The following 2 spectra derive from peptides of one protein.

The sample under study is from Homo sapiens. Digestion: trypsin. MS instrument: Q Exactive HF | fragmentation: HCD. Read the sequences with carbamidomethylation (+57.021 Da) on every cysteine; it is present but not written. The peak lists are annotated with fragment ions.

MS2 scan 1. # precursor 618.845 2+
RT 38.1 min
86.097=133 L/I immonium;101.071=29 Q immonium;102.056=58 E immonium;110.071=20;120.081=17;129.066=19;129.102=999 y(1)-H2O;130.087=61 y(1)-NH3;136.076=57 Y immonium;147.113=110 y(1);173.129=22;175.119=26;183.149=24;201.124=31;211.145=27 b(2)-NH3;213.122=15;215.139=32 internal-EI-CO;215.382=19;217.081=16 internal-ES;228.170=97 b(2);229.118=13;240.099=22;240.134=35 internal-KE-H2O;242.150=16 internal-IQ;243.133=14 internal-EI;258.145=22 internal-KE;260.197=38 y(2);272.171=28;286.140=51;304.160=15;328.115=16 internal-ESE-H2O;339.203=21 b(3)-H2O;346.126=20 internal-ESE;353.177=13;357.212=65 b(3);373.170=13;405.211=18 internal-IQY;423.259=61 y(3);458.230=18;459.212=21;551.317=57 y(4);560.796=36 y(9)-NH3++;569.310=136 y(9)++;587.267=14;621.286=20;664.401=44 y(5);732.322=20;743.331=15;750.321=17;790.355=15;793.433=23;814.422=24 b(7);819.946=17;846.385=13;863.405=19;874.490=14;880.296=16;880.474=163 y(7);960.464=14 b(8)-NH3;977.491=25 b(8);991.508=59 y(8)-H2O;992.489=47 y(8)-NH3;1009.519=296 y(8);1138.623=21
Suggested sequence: VKESEIQYLK
Confidence: 0.99
Close rivals: -

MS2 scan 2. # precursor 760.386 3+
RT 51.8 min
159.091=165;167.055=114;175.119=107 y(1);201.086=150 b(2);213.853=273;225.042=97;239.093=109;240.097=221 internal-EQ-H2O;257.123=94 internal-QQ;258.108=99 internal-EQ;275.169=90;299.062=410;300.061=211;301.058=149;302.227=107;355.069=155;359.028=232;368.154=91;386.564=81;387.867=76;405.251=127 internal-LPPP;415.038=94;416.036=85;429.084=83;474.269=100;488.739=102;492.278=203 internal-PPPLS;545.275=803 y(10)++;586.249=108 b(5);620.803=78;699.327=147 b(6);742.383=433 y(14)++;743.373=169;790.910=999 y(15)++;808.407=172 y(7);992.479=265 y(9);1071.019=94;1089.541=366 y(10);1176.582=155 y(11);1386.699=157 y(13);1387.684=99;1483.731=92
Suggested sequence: AEEQQLPPPLSPPSPSTPNHR
Confidence: 0.99
Close rivals: -

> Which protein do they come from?
Myosin phosphatase Rho-interacting protein (MPRIP, Q6WCQ1).

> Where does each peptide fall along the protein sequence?
AEEQQLPPPLSPPSPSTPNHR (279-299), VKESEIQYLK (908-917).

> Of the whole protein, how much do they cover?
The sequence coverage is 31 of 1025 residues, equal to 3%.